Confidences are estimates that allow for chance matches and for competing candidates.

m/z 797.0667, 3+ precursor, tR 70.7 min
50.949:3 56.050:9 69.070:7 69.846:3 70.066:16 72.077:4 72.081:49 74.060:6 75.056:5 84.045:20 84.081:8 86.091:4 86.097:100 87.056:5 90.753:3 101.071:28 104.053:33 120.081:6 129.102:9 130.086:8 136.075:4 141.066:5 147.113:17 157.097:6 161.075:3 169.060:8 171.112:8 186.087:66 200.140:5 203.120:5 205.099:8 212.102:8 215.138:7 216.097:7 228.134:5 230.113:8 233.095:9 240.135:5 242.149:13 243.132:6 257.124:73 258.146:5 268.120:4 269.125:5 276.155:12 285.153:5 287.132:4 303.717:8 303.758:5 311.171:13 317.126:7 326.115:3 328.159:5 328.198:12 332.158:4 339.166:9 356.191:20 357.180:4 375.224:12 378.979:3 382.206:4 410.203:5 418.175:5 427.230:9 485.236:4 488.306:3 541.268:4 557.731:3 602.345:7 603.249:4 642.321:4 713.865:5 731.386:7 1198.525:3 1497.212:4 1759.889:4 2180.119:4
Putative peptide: ANAVANTMGQIQTMVQENLVEK (confidence 0.99)
Bond coverage: 12 of 21
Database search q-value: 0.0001
Protein match: Phosphate acyltransferase (plsX, A0A3F3HE58)
Location: 303-324
Observed mass: 2388.178 Da
Residues whose order the peaks leave open: A1-N2, M8-Q16
What each peak is: 72.081 [imm(V)]; 74.060 [y1^2]; 84.045 [imm(E-18)]; 84.081 [imm(K-17)]; 86.097 [imm(L/I)]; 87.056 [imm(N)]; 101.071 [imm(Q)]; 104.053 [imm(M)]; 129.102 [y1-18]; 130.086 [y1-17]; 147.113 [y1]; 169.060 [b2-17]; 171.112 [internal AV]; 186.087 [b2]; 200.140 [internal VQ-28]; 205.099 [internal TM-28]; 212.102 [internal QT-18]; 216.097 [internal NT]; 228.134 [internal VQ]; 230.113 [internal QT]; 233.095 [internal TM]; 242.149 [internal QI]; 257.124 [b3]; 258.146 [y2-18]; 269.125 [internal ANT-18]; 276.155 [y2]; 285.153 [internal NAV]; 287.132 [internal ANT]; 317.126 [internal MGQ]; 328.198 [a4]; 339.166 [b4-17]; 356.191 [b4]; 375.224 [y3]; 410.203 [b5-17]; 418.175 [internal ANTM]; 427.230 [b5]; 485.236 [internal QENL]; 488.306 [y4]; 541.268 [b6]; 602.345 [y5]; 642.321 [b7]; 731.386 [y6]

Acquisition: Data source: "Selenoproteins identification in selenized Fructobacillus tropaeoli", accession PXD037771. organism=Fructobacillus tropaeoli. The sample: strain: CRL 2034; material: cell-free extract; medium: MRSf; time: 24 h growth; extract: size-exclusion chromatography selenium peak fraction, trypsin digest. The protease used was trypsin. Recorded with HCD fragmentation (instrument: Q Exactive HF).